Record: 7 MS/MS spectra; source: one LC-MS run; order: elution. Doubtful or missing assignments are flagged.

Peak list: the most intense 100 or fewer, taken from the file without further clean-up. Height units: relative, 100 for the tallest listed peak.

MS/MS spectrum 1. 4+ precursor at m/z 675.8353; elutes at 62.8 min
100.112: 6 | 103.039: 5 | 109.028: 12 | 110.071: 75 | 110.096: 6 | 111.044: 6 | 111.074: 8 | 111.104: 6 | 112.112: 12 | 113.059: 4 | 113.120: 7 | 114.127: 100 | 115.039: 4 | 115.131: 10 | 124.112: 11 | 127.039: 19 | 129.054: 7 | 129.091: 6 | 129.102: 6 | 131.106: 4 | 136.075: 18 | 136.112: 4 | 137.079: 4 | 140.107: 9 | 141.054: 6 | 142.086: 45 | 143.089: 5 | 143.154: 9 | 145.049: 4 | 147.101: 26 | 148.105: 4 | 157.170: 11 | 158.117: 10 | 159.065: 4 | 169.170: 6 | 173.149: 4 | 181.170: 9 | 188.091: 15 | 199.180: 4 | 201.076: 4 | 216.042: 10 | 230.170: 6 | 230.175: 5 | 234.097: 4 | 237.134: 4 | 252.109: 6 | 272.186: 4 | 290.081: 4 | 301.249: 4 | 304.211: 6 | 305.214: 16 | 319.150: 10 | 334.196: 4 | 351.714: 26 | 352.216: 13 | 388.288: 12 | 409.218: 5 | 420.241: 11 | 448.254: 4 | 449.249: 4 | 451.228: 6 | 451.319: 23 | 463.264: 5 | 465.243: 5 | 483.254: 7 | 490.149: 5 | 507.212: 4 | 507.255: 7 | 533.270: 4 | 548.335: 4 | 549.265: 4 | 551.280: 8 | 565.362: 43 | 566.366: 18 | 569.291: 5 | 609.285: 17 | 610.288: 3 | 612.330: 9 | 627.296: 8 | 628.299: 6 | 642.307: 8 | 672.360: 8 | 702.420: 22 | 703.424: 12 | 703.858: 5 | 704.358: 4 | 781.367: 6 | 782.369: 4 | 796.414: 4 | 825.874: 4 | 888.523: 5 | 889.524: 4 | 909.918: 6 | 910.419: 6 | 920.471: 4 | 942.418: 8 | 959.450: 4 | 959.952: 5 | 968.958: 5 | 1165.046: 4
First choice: (+304.21)-DM(+15.99)YDK(+304.21)EY(+79.97)YSVHNK(+304.21) 0.55; (+304.21)-DM(+15.99)YDK(+304.21)EYY(+79.97)SVHNK(+304.21) 0.40
The site of the modification is ambiguous.
Neutral mass: 2699.312 Da
Labelled peaks for the first candidate:
451.319	y1
565.362	y2
702.420	y3
351.714	y3++
888.523	y5
420.241	b1
703.858	b6++
548.335	y2-NH3
549.265	b2-H2O
781.367	b4-CH4SO
110.071	H immonium
136.075	Y immonium
216.042	Y(ph) immonium
305.214	intact tag
111.074	H immonium isotope
137.079	Y immonium isotope
352.216	y3++ isotope
566.366	y2 isotope
703.424	y3 isotope
704.358	b6++ isotope
782.369	b4-CH4SO isotope
889.524	y5 isotope

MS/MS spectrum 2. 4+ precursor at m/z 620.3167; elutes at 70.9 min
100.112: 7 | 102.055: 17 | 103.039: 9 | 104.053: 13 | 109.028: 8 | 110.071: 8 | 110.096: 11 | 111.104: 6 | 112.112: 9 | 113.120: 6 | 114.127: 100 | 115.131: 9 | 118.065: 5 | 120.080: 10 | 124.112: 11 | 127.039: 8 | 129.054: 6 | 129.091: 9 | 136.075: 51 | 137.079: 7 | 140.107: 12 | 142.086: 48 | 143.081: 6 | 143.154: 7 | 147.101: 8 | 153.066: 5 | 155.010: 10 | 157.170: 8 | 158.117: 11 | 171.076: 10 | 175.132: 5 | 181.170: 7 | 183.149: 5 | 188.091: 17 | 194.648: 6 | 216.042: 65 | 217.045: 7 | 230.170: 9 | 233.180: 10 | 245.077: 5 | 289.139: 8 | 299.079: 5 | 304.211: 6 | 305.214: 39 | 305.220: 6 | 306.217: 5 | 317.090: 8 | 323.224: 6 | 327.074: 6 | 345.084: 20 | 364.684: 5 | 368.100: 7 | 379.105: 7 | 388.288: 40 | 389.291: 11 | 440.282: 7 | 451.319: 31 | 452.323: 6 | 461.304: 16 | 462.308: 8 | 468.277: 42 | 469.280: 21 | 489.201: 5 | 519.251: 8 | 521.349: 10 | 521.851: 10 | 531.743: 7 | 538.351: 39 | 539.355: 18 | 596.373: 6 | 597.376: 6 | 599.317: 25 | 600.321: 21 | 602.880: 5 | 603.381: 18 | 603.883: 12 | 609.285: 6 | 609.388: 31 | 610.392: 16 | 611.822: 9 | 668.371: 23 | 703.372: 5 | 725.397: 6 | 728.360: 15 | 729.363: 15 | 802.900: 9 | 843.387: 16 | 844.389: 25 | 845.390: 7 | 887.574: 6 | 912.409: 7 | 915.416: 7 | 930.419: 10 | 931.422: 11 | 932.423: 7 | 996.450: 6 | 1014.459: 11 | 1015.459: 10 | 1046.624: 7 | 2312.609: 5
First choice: (+304.21)-YMEDSTY(+79.97)YK(+304.21)ASK(+304.21) 0.90; (+304.21)-YMEDST(+79.97)YYK(+304.21)ASK(+304.21) 0.05
The site of the modification is ambiguous.
Neutral mass: 2477.238 Da
Labelled peaks for the first candidate:
451.319	y1
538.351	y2
609.388	y3
521.349	y4++
602.880	y5++
468.277	b1
599.317	b2
728.360	b3
843.387	b4
930.419	b5
1014.459	b11++
912.409	b5-H2O
440.282	a1
102.055	E immonium
104.053	M immonium
136.075	Y immonium
216.042	Y(ph) immonium
305.214	intact tag
137.079	Y immonium isotope
217.045	Y(ph) immonium isotope
306.217	intact tag isotope
452.323	y1 isotope
469.280	b1 isotope
521.851	y4++ isotope
539.355	y2 isotope
610.392	y3 isotope
931.422	b5 isotope
932.423	b5 2nd isotope

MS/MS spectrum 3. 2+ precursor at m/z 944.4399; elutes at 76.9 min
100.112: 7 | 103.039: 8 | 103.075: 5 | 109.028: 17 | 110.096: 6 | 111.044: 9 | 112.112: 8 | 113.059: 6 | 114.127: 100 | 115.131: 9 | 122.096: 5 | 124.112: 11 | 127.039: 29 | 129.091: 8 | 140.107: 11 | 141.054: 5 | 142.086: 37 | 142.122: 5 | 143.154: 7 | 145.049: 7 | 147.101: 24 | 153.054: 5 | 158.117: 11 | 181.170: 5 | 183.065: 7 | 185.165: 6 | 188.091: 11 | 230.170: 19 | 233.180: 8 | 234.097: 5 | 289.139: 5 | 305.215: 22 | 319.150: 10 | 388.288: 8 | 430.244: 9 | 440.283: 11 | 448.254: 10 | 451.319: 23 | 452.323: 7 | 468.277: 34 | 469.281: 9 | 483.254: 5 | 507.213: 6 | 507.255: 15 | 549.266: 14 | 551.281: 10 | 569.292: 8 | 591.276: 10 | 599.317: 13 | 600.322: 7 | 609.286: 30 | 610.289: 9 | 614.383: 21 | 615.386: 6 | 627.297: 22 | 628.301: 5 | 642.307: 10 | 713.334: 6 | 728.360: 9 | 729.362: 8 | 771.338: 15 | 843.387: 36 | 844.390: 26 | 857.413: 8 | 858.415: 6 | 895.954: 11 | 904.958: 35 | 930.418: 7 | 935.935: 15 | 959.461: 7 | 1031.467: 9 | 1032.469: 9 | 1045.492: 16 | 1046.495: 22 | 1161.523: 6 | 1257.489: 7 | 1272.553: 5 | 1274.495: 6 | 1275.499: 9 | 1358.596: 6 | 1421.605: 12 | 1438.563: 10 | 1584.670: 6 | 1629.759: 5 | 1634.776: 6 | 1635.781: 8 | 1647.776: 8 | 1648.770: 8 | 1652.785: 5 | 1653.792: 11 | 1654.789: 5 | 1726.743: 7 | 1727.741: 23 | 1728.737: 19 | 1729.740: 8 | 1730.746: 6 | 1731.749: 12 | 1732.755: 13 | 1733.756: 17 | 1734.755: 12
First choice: (+304.21)-YMEDSTY(+79.97)YK(+304.21) 0.99
Neutral mass: 1886.865 Da
Labelled peaks:
451.319	y1
614.383	y2
857.413	y3
1045.492	y5
468.277	b1
599.317	b2
728.360	b3
843.387	b4
930.418	b5
1031.467	b6
1274.495	b7
440.283	a1
305.215	intact tag
452.323	y1 isotope
469.281	b1 isotope
600.322	b2 isotope
615.386	y2 isotope
729.362	b3 isotope
844.390	b4 isotope
858.415	y3 isotope
1032.469	b6 isotope
1275.499	b7 isotope

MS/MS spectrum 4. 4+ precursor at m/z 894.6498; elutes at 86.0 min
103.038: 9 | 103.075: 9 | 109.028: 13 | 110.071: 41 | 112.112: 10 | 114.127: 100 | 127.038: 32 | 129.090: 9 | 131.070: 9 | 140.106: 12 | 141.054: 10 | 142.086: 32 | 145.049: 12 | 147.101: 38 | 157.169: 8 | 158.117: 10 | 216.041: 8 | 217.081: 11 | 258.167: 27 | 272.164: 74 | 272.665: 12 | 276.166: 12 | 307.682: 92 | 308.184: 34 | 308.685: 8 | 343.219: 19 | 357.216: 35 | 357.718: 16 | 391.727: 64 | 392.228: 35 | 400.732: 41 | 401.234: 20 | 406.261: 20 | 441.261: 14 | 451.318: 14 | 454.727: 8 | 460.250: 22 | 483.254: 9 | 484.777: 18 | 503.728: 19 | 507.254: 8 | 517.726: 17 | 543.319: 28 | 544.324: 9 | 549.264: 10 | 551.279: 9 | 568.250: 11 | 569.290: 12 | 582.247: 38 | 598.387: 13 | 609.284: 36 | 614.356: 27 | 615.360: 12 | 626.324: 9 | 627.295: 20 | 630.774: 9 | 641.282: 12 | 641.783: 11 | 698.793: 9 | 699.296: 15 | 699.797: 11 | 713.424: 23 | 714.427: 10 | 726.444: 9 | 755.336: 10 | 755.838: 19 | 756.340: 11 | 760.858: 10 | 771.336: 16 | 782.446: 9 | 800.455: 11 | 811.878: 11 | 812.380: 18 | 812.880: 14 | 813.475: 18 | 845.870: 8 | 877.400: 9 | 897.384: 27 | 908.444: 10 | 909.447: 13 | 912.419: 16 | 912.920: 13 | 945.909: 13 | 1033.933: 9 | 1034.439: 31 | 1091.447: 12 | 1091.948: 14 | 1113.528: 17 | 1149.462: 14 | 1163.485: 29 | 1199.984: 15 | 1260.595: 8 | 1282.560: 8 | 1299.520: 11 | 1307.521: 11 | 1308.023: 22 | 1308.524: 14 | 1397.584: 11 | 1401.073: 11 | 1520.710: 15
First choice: (+304.21)-THAVSVSETDDY(+79.97)AEIIDEEDTYTM(+15.99)PSTR 0.55; (+304.21)-THAVSVSETDDYAEIIDEEDTY(+79.97)TM(+15.99)PSTR 0.30; none of these 0.15
The site of the modification is ambiguous.
Neutral mass: 3574.570 Da
Labelled peaks for the first candidate:
276.166	y2
460.250	y4
406.261	b1
543.319	b2
272.164	b2++
614.356	b3
307.682	b3++
713.424	b4
357.216	b4++
800.455	b5
400.732	b5++
908.444	y8-CH4SO
782.446	b5-H2O
391.727	b5-H2O++
441.261	b6-H2O++
484.777	b7-H2O++
110.071	H immonium
216.041	Y(ph) immonium
272.665	b2++ isotope
308.184	b3++ isotope
308.685	b3++ 2nd isotope
357.718	b4++ isotope
392.228	b5-H2O++ isotope
401.234	b5++ isotope
544.324	b2 isotope
615.360	b3 isotope
714.427	b4 isotope

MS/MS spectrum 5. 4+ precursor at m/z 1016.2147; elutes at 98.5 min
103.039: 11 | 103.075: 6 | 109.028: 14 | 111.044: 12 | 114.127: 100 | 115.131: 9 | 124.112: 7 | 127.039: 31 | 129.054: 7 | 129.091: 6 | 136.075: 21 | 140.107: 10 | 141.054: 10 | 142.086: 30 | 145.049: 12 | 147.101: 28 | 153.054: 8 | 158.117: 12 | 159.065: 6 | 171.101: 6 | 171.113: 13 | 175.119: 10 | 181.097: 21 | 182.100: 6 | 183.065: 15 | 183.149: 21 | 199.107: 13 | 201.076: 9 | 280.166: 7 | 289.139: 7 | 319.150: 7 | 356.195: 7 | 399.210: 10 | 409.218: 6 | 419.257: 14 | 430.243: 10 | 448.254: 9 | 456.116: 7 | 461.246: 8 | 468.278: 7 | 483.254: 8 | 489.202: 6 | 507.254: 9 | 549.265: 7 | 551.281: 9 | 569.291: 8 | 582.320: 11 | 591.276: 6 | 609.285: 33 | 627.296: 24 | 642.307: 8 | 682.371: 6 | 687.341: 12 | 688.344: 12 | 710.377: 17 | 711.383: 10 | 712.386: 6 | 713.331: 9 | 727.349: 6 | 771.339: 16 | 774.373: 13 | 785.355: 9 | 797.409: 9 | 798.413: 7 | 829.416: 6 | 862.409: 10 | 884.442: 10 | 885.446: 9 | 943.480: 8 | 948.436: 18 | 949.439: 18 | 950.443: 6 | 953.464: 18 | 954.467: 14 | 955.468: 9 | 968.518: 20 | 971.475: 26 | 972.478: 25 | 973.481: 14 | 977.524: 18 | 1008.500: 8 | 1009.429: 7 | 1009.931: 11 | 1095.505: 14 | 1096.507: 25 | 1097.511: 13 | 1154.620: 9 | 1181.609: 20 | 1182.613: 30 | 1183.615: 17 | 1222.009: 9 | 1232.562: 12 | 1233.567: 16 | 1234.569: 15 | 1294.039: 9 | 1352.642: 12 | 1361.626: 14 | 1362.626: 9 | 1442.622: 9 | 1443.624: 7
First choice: (+304.21)-NYQSSSPLPTVGSSY(+79.97)SSPDYSLQHFSSSPESQAR 0.50; (+304.21)-NYQSSSPLPTVGSSYSS(+79.97)PDYSLQHFSSSPESQAR 0.10; (+304.21)-NYQSSSPLPTVGSSYSSPDY(+79.97)SLQHFSSSPESQAR 0.10; none of these 0.30
The site of the modification is ambiguous.
Neutral mass: 4060.830 Da
Labelled peaks for the first candidate:
175.119	y1
461.246	y4
687.341	y6
774.373	y7
948.436	y9
1095.505	y10
1232.562	y11
862.409	y15++
419.257	b1
582.320	b2
710.377	b3
797.409	b4
884.442	b5
971.475	b6
1181.609	b8
953.464	b6-H2O
943.480	a6
136.075	Y immonium
711.383	b3 isotope
712.386	b3 2nd isotope
798.413	b4 isotope
885.446	b5 isotope
949.439	y9 isotope
950.443	y9 2nd isotope
954.467	b6-H2O isotope
955.468	b6-H2O 2nd isotope
972.478	b6 isotope
973.481	b6 2nd isotope
1233.567	y11 isotope
1234.569	y11 2nd isotope

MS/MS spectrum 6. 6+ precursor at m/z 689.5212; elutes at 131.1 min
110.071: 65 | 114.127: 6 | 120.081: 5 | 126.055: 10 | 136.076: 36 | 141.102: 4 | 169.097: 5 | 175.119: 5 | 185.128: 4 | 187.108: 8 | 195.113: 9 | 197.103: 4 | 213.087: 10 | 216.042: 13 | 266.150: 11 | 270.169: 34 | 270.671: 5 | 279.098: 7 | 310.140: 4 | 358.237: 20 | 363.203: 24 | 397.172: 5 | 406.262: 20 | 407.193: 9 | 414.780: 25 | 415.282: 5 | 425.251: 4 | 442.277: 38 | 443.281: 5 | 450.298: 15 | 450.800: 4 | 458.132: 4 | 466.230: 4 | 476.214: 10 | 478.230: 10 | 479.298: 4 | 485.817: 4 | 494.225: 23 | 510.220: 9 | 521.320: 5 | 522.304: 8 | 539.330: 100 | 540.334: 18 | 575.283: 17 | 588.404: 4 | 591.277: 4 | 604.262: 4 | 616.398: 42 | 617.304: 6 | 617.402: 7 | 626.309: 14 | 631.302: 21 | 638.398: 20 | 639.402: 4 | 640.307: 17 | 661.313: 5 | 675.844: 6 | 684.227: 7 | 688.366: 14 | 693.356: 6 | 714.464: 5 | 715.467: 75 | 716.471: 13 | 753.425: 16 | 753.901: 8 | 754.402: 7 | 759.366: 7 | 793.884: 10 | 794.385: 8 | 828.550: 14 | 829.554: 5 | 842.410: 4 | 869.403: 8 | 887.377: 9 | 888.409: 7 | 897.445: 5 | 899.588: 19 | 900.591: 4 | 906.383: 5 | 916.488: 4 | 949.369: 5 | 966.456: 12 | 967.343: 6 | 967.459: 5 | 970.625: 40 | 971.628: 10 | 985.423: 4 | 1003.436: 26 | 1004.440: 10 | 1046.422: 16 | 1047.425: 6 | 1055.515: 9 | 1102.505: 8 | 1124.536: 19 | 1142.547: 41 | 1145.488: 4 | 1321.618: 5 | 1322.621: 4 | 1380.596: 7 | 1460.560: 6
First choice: (+304.21)-TPLVLAAPPPDSPPAEDVYDVPPPAPDLY(+79.97)DVPPGLR 0.75; (+304.21)-TPLVLAAPPPDSPPAEDVY(+79.97)DVPPPAPDLYDVPPGLR 0.10; none of these 0.15
The site of the modification is ambiguous.
Neutral mass: 4131.084 Da
Labelled peaks for the first candidate:
175.119	y1
442.277	y4
539.330	y5
270.169	y5++
638.398	y6
753.425	y7
1321.618	y11
661.313	y11++
793.884	y14++
842.410	y15++
406.262	b1
616.398	b3
715.467	b4
828.550	b5
899.588	b6
970.625	b7
425.251	y4-NH3
522.304	y5-NH3
588.404	a3
141.102	AP-CO internal
169.097	AP internal
185.128	LA internal
195.113	PP internal
213.087	PD internal
266.150	APP internal
279.098	YD internal
310.140	PPD internal
363.203	APPP internal
397.172	PPDS internal
407.193	PPPD internal
458.132	Y(+79.97)DV internal
478.230	PPAPD internal
494.225	PPPDS internal
510.220	PPAED internal
575.283	PPPAPD internal
591.277	PPPDSP internal
684.227	PDLY(+79.97)D internal
136.076	Y immonium
216.042	Y(ph) immonium
270.671	y5++ isotope
443.281	y4 isotope
540.334	y5 isotope
617.402	b3 isotope
639.402	y6 isotope
716.471	b4 isotope
794.385	y14++ isotope
829.554	b5 isotope
900.591	b6 isotope
971.628	b7 isotope
1322.621	y11 isotope

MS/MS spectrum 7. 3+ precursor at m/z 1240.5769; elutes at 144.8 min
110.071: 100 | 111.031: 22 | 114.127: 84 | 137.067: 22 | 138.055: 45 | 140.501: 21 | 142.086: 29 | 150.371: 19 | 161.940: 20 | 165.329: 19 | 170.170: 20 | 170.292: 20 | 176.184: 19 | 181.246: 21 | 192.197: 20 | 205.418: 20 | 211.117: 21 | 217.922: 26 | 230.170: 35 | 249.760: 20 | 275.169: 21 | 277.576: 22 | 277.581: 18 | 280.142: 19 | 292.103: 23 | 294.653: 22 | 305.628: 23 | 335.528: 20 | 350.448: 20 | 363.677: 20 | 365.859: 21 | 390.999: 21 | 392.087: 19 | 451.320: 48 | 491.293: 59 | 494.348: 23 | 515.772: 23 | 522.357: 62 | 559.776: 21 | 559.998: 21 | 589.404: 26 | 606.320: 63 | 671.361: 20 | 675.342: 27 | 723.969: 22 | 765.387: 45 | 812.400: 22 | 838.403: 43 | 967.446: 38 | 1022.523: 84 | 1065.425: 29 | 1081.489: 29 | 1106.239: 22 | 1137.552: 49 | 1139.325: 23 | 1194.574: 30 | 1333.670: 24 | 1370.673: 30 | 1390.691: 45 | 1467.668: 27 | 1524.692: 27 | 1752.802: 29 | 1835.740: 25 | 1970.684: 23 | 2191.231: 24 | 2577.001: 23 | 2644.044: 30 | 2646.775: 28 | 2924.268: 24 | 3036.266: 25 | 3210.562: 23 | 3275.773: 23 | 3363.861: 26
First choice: (+304.21)-WDS(+79.97)YENLSADGEVLHTQGPVDGSLY(+79.97)AK(+304.21) 0.99
Neutral mass: 3718.709 Da
Labelled peaks:
451.320	y1
522.357	y2
765.387	y3
1022.523	y6
1137.552	y7
1333.670	y9
1390.691	y10
491.293	b1
606.320	b2
1065.425	b5
675.342	b3-H3PO4
838.403	b4-H3PO4
967.446	b5-H3PO4
1081.489	b6-H3PO4
1194.574	b7-H3PO4
1467.668	b10-H3PO4
1524.692	b11-H3PO4
1752.802	b13-H3PO4
110.071	H immonium

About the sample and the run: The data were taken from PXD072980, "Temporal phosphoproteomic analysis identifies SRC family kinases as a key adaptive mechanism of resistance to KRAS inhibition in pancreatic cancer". The sample under study is from Homo sapiens. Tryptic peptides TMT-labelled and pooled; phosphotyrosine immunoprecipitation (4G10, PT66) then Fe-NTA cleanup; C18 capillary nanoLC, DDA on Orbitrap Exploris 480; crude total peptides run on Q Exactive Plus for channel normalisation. Sample details: strain: SW1990; material: pancreatic cancer cells. Proteins were subjected to digestion with trypsin. Instrument and fragmentation method: Orbitrap Exploris 480, HCD.